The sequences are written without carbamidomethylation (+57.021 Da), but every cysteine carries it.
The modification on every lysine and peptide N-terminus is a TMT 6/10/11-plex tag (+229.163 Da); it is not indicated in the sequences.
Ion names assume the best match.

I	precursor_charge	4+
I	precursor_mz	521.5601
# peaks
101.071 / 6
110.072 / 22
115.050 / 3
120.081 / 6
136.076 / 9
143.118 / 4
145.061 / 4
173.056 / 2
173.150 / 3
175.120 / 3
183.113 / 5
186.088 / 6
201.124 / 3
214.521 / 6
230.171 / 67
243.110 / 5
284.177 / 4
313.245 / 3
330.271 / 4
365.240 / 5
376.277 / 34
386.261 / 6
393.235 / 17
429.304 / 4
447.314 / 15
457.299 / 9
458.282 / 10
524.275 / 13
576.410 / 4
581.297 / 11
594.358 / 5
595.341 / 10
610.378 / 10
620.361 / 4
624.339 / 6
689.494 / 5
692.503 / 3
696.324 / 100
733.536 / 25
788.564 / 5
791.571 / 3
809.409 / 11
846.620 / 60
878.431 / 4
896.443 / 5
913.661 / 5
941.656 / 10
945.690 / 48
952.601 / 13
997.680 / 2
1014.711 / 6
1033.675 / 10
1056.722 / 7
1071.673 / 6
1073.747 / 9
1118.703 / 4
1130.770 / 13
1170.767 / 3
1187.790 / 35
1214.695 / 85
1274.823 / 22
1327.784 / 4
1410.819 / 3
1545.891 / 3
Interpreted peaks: 696.324 b4, 230.171 whole tag, 846.620 y3, 945.690 y4, 1187.790 y7, 376.277 y1, 733.536 y2, 1274.823 y8, 393.235 b1, 1130.770 y6, 524.275 b2, 809.409 b5, 581.297 b3, 1073.747 y5, 136.076 imm(Y), 1056.722 y5-NH3, 101.071 imm(Q), 186.088 int. GQ, 243.110 int. GGQ, 183.113 int. LS-H2O, 896.443 b6, 365.240 a1, 145.061 int. SG, 878.431 b6-H2O, 1170.767 y7-NH3, 115.050 int. GG, 201.124 int. LS, 173.056 int. GD
Putative peptide: YMGDLSGGQVLKK - firm
Modified residues: only the fixed ones | Explained intensity: 64% | Cleavages seen: 12 of 12 | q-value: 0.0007 | Observed mass: 2082.211 Da | Residues the ladder does not order: none

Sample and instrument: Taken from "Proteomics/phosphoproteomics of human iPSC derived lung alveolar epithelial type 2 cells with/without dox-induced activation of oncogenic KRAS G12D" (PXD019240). Sample species: Homo sapiens. Recorded for this sample: strain: iPSC line with NKX2-1 GFP and SFTPC tdTomato reporters; material: iPSC-derived alveolar epithelial type 2 cells; genotype: doxycycline-inducible KRAS G12D in AAVS1; extract: whole proteome; tmt mix: doxycycline vs vehicle. Proteins were digested with trypsin. Instrument = Q Exactive HF-X. The software merged each recognised isotope cluster into one peak at charge 1.